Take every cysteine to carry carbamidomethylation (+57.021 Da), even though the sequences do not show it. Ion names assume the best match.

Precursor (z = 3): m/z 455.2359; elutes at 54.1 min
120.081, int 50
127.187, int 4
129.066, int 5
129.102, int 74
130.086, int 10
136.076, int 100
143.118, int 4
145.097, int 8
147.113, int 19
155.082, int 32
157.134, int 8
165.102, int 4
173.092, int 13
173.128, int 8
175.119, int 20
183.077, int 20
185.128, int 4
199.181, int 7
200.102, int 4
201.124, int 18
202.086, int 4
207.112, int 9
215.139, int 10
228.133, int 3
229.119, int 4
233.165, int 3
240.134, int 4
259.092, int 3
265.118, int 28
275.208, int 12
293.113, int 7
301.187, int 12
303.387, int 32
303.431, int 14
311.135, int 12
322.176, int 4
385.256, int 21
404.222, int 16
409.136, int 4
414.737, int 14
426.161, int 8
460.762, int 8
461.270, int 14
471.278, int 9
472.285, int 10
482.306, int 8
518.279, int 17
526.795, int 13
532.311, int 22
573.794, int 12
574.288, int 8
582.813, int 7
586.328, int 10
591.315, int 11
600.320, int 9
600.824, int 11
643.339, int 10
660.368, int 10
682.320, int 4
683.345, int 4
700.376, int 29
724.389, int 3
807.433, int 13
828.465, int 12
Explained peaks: 120.081 [Imm-F], 129.102 [y1-H2O], 130.086 [y1-NH3], 147.113 [y1], 173.092 [a2], 183.077 [b2-H2O], 275.208 [y2], 311.135 [b3-H2O], 322.176 [y6-NH3^2], 404.222 [y7^2], 426.161 [b4-H2O], 460.762 [y8^2], 461.270 [y4], 518.279 [y9^2], 532.311 [y5], 573.794 [y10-NH3^2], 643.339 [y6-NH3], 660.368 [y6], 807.433 [y7]
Best match: EAQDLFQAGEKK
Estimated confidence: 0.99
Theoretical neutral mass: 1362.6779 Da
Error: +5.8 ppm
Intensity explained: 39%
Bond coverage: 8 of 11
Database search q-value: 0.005
Protein match: Annexin (ANXA7, A0A2B4SSD9)
Location: 402-413
Taxon: Stylophora pistillata
Residues whose order the peaks leave open: E1-Q3, G9-E10

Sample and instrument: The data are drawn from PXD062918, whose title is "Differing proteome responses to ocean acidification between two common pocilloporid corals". The origin of the sample is Stylophora pistillata. Conditions of this sample: material: whole body tissue; treatment: seawater pCO2 ~480 ppm (control); time: 62 days; medium: seawater at 28 C; method: Q Exactive HF, label-free. Digestion was done with trypsin. For these spectra the fragmentation method was HCD.